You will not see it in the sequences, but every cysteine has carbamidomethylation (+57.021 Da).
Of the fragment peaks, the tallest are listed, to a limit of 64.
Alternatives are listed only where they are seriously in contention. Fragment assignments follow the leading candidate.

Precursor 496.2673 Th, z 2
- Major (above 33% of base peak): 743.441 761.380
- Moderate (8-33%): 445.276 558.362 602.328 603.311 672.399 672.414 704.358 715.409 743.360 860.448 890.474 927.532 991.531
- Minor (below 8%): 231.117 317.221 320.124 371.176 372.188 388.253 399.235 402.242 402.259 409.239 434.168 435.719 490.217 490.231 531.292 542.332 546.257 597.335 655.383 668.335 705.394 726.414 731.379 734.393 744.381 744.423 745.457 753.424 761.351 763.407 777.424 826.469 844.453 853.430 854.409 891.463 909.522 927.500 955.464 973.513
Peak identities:
ion	m/z
y3	317.221
y4	388.253
y5	445.276
y6	558.362
y7	672.399
y8	743.441
y9	890.474
b3	320.124
b4	434.168
y7-NH3	655.383
y8-NH3	726.414
b8-CH4SO	668.335
Proposed peptides:
1. TM(+15.99)ANIGAGLK - 99%
Modified residues: oxidation on M2 | Elemental formula: C41H74N12O14S | Error: +3.3 ppm | Share of listed intensity explained: 32% | Bonds covered: 7 of 9

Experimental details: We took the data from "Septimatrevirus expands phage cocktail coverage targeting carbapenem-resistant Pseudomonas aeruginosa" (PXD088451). Digestion of the proteins employed trypsin. Instrument: timsTOF HT.